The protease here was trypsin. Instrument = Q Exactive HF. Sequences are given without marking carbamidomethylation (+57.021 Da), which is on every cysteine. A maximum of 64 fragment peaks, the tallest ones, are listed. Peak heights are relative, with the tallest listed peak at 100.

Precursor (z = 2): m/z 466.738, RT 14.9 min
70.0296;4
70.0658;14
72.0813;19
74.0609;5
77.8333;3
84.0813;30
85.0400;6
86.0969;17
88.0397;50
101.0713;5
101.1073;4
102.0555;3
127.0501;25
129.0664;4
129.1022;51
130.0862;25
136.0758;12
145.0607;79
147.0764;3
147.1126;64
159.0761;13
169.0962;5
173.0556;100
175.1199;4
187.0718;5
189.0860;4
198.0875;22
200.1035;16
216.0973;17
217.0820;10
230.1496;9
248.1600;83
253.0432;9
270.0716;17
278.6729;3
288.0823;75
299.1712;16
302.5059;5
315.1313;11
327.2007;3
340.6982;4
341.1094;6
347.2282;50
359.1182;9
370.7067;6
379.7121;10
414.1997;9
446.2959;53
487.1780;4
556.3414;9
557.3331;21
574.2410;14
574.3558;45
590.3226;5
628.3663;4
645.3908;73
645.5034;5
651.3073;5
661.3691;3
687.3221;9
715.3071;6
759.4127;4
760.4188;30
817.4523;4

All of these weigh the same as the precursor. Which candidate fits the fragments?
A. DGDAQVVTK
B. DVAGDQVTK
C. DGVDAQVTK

A fits best.

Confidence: 0.99
Labelled peaks: 72.0813 = V immonium; 74.0609 = T immonium; 84.0813 = K-NH3 immonium; 88.0397 = a1; 101.0713 = Q immonium; 101.1073 = K immonium; 129.1022 = y1-H2O; 130.0862 = y1-NH3; 145.0607 = a2; 147.1126 = y1; 159.0761 = int DA-CO; 173.0556 = b2; 187.0718 = int DA; 200.1035 = int AQ; 230.1496 = y2-H2O; 248.1600 = y2; 270.0716 = b3-H2O; 278.6729 = y5-H2O²⁺; 288.0823 = b3; 299.1712 = int AQV; 315.1313 = int DAQ; 327.2007 = int QVV; 341.1094 = b4-H2O; 347.2282 = y3; 359.1182 = b4; 414.1997 = int DAQV; 446.2959 = y4; 487.1780 = b5; 556.3414 = y5-H2O; 557.3331 = y5-NH3; 574.3558 = y5; 628.3663 = y6-NH3; 645.3908 = y6; 760.4188 = y7